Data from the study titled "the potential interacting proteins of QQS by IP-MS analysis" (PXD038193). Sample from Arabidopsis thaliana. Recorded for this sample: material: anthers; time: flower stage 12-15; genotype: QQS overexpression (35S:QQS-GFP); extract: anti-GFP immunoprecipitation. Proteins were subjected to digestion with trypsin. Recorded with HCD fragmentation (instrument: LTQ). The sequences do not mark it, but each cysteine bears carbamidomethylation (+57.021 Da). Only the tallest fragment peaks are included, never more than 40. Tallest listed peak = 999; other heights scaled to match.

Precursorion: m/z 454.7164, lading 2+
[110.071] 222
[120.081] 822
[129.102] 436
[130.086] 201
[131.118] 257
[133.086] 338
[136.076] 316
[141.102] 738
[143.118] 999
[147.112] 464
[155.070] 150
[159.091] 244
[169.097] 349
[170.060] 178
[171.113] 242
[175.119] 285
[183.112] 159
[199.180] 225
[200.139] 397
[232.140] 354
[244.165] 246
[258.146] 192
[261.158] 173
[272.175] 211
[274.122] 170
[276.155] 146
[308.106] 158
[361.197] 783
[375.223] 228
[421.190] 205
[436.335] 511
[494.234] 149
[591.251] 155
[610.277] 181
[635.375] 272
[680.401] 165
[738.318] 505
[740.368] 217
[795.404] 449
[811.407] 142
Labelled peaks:
175.119 → y1 +R
361.197 → y2 +W
591.251 → y4 +DD
738.318 → y5 +F
171.113 → b2 +AV
143.118 → a2
120.081 → immonium F
159.091 → immonium W
Shortlist:
  AVFDDWR 90%
Modified residues: none | Elemental formula: C42H57N11O12 | Stretches of unproven order: A1-V2